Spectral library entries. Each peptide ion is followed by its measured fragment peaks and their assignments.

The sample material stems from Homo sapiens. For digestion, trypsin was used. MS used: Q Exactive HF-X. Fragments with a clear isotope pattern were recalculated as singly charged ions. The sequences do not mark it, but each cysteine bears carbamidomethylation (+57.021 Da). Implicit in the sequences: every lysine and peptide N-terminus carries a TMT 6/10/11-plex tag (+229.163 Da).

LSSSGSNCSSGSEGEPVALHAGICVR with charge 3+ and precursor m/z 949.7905
- 102.055 (68) immonium E
- 110.072 (231) immonium H
- 133.043 (95) immonium C(cam)
- 169.134 (208) PV-28 internal
- 175.120 (134) y1
- 187.072 (65) EG internal
- 197.129 (142) PV internal
- 209.104 (65) HA internal
- 214.083 (55)
- 217.083 (60) SE internal
- 230.171 (199) whole tag
- 251.151 (42) LH internal
- 268.166 (238) PVA internal
- 274.104 (66) GSE internal
- 298.104 (51)
- 322.188 (48) ALH internal
- 343.256 (124) b1
- 406.714 (122) y7^2+
- 407.215 (139)
- 430.287 (53) b2
- 434.219 (72) y3
- 498.774 (66) y9^2+
- 517.320 (67) b3
- 518.313 (68) PVALH internal
- 604.326 (279) y5
- 661.373 (150) b5
- 675.363 (590) y6
- 748.406 (255) b6
- 812.421 (553) y7
- 862.449 (343) b7
- 925.507 (234) y8
- 931.471 (162)
- 996.544 (363) y9
- 1022.479 (349) b8
- 1109.513 (69) b9
- 1168.548 (43)
- 1192.666 (999) y11
- 1378.726 (120) y13
- 1655.701 (157) b15
- 2266.653 (44)
Match probability: 0.99

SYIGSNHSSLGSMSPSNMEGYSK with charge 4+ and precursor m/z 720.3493
- 104.053 (169) immonium M
- 110.072 (387) immonium H
- 136.076 (326) immonium Y
- 159.092 (81)
- 175.119 (196)
- 185.093 (80) SP internal
- 230.171 (698) whole tag
- 281.125 (79) PSN-18 internal
- 299.136 (142) PSN internal
- 317.203 (80) b1
- 376.277 (368) y1
- 463.309 (608) y2
- 617.329 (94)
- 626.373 (144) y3
- 683.395 (523) y4
- 708.416 (95)
- 812.438 (194) y5
- 851.448 (177) b6
- 960.513 (94) a7
- 988.507 (208) b7
- 1057.527 (98) y7
- 1075.540 (279) b8
- 1086.686 (121)
- 1144.561 (309) y8
- 1162.573 (207) b9
- 1247.662 (80) a10
- 1257.646 (160) b10-18
- 1275.657 (96) b10
- 1282.724 (132)
- 1332.679 (240) b11
- 1391.714 (85) a12
- 1401.700 (408) b12-18
- 1419.710 (228) b12
- 1532.741 (109) b13-18
- 1619.773 (268) b14-18
- 1637.784 (164) b14
- 2002.163 (149)
- 2005.171 (125)
- 2159.287 (999)
- 2879.713 (720)
Match probability: 0.99